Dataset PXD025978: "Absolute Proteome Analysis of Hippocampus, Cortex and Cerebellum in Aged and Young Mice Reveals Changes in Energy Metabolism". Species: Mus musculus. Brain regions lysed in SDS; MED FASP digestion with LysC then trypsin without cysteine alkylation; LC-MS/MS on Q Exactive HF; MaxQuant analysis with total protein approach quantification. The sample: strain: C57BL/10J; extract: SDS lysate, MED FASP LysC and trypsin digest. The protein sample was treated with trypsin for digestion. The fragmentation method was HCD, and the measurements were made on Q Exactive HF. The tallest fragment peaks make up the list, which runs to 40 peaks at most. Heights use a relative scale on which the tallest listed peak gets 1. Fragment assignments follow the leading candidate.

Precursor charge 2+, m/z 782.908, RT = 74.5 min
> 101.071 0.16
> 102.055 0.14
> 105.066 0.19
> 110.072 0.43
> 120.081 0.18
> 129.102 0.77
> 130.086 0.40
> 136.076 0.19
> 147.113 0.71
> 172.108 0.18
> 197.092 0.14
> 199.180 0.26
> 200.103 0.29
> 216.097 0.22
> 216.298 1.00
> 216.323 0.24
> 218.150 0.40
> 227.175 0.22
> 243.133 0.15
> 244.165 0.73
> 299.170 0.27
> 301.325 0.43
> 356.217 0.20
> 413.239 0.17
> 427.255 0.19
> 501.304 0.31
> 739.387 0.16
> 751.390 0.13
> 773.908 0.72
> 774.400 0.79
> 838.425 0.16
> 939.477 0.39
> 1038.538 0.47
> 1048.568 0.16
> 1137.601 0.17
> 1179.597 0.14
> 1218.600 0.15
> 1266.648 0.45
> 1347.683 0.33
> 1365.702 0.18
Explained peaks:
| m/z | ion |
|---|---|
| 147.113 | y1 +K |
| 218.150 | y2 +A |
| 1048.568 | y9 |
| 1179.597 | y10 +M |
| 1266.648 | y11 +S |
| 1365.702 | y12 +V |
| 200.103 | b2 +QA |
| 299.170 | b3 +V |
| 1347.683 | b12 |
| 129.102 | y1-H2O |
| 130.086 | y1-NH3 |
| 101.071 | a1 |
| 172.108 | a2 |
| 773.908 | p-H2O++ |
| 774.400 | p-NH3++ |
| 102.055 | imm. E |
| 120.081 | imm. F |
Peptide call: QAVSMFVRAVEEAK
Match probability: 90%
Calculated monoisotopic mass: 1563.8079 Da
Explained intensity: 48%
Backbone bonds with an ion: 6 of 13
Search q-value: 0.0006
Protein match: Alpha-aminoadipic semialdehyde dehydrogenase (Aldh7a1, Q9DBF1)
Protein positions: 376-389
Precursor neutral mass: 1563.801 Da
Stretches of unproven order: Q1-A2, F6-E12